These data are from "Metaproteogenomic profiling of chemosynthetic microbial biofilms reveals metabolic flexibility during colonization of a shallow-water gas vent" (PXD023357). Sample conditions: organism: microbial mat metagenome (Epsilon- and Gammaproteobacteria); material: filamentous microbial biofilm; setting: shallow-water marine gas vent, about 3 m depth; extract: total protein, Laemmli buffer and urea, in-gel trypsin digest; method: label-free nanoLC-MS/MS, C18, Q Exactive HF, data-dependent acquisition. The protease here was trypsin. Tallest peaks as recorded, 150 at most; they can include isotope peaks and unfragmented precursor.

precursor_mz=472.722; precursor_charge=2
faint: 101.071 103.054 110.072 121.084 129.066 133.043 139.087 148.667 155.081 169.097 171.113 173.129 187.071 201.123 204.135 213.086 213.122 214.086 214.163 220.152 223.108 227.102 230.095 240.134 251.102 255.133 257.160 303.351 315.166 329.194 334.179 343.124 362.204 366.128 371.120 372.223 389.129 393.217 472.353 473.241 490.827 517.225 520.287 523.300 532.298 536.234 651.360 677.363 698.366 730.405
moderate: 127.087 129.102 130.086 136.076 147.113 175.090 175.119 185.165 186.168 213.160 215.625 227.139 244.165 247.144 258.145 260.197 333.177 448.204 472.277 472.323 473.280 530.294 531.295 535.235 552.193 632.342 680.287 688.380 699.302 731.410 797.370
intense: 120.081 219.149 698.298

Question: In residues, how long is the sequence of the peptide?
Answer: 8 amino acid residues.

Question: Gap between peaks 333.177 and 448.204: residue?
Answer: Gap of 115.027 observed, consistent with residue mass 115.027 for aspartate (D).

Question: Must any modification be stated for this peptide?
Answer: None to report.

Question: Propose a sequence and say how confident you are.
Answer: FVYSDGEK (99%)

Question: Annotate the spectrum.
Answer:
120.081 → imm F
219.149 → a2
698.298 → y6
333.177 → y3
147.113 → y1
129.102 → y1-H2O
535.235 → y5
136.076 → imm Y
448.204 → y4
130.086 → y1-NH3
699.302 → y6 M+1
797.370 → y7
247.144 → b2
258.145 → y2-H2O
680.287 → y6-H2O
121.084 → imm F M+1
220.152 → a2 M+1
517.225 → y5-H2O
187.071 → GE internal
251.102 → YS internal
389.129 → SDGE internal
223.108 → YS-CO internal
334.179 → y3 M+1
366.128 → YSD internal
536.234 → y5 M+1
315.166 → y3-H2O